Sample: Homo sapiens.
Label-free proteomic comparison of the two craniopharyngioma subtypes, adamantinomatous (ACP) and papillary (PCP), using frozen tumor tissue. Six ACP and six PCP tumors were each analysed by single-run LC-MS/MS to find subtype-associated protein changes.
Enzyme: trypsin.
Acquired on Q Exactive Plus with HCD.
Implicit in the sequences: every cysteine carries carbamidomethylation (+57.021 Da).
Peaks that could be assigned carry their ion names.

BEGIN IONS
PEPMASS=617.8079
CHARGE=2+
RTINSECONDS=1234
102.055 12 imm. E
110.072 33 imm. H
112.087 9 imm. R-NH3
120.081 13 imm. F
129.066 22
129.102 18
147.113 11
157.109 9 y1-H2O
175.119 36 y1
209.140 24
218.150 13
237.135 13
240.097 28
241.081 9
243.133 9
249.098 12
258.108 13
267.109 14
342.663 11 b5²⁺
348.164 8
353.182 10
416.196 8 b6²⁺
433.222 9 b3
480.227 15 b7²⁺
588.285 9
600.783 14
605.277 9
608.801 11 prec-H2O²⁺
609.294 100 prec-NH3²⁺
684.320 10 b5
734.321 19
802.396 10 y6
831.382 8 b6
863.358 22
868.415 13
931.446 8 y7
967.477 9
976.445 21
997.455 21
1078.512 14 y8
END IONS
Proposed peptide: RFENHFQTR - confident
Mods: none
Elemental formula: C54H79N19O15
Calculated mass: 1233.6003 Da
Share of listed intensity explained: 48%
Backbone bonds with an ion: 7 of 8
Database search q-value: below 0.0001
Protein's organism: Homo sapiens
Measured neutral mass: 1233.601 Da
Further peaks fit a co-eluting peptide: EQLEEEEEAK, 2+, precursor 617.28. Ions: 147.11 [y1], 218.15 [y2], 258.11 [b2], 605.28 [y5], 734.32 [y6], 863.36 [y7], 976.45 [y8]